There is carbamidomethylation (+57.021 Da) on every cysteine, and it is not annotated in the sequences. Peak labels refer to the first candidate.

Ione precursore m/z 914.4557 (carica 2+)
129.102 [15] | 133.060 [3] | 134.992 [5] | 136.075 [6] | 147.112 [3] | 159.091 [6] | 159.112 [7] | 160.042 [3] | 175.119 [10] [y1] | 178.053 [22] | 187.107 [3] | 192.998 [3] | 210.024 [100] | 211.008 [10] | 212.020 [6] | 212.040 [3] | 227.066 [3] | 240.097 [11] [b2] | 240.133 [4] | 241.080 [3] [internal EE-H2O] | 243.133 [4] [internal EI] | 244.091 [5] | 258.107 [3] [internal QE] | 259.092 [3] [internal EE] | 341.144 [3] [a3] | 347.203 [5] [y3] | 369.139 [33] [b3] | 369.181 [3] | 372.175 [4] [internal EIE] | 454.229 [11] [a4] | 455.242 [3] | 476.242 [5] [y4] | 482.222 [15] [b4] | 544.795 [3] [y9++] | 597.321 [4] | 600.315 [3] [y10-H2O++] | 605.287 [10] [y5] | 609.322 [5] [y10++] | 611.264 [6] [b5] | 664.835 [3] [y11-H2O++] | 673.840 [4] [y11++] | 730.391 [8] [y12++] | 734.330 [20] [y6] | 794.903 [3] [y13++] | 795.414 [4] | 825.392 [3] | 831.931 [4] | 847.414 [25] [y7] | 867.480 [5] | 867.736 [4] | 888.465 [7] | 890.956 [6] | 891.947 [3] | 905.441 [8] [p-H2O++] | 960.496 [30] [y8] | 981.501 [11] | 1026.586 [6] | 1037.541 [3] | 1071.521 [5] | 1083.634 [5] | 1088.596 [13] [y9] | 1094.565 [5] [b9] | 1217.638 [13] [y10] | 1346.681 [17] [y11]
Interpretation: (pyro)-QQEIEEKLIEEETAR (0.99)
Modifications: cyclisation to pyroglutamate on the N-terminus
Matched intensity: 51%
Cleavages seen: 12 of 14
Observed mass: 1826.897 Da

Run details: The study's record names Homo sapiens and Mus musculus. The protease here was trypsin. Note that the instrument was Q Exactive.